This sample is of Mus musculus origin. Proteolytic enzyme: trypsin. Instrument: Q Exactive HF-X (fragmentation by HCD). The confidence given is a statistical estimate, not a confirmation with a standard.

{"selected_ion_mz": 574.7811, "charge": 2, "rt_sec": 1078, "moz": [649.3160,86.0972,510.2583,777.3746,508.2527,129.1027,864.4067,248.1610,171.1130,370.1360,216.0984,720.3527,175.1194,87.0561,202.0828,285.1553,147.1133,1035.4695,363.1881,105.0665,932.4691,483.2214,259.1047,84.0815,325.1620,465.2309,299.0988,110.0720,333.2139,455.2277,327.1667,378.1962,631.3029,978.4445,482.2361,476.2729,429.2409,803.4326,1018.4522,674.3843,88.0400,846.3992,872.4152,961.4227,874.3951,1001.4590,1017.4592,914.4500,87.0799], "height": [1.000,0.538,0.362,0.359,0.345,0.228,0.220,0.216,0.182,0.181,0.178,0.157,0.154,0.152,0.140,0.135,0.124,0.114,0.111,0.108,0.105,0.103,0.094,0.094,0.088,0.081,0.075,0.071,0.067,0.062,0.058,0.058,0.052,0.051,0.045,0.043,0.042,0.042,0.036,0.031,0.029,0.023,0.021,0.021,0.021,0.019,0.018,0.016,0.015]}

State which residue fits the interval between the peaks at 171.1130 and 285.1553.
The gap amounts to 114.0423; the matching residue is asparagine (N) at residue mass 114.0429.

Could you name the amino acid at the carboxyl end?
Lysine (K)

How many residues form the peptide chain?
13 amino acid residues.

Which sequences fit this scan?
1. LGNSGAPSSSSGK	confident, 99%

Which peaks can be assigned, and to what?
84.0815  imm K-NH3
86.0972  imm L/I
87.0561  imm N
129.1027  y1-H2O
147.1133  y1
171.1130  b2
202.0828  int NS
216.0984  int SGA
259.1047  int GNS
285.1553  b3
325.1620  y7²⁺
378.1962  y4
465.2309  y5
482.2361  b6-H2O
483.2214  b6-NH3
631.3029  y7-H2O
649.3160  y7
720.3527  y8
777.3746  y9
846.3992  y10-H2O
864.4067  y10
961.4227  y11-NH3
978.4445  y11
1017.4592  y12-H2O
1018.4522  y12-NH3
1035.4695  y12

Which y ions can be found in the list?
y1, y4, y5, y7, y8, y9, y10, y11 and y12.

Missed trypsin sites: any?
It has none.

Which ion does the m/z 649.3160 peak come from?
You are looking at y7 at m/z 649.3160, which corresponds to the last 7 residues (PSSSSGK), charge 1+.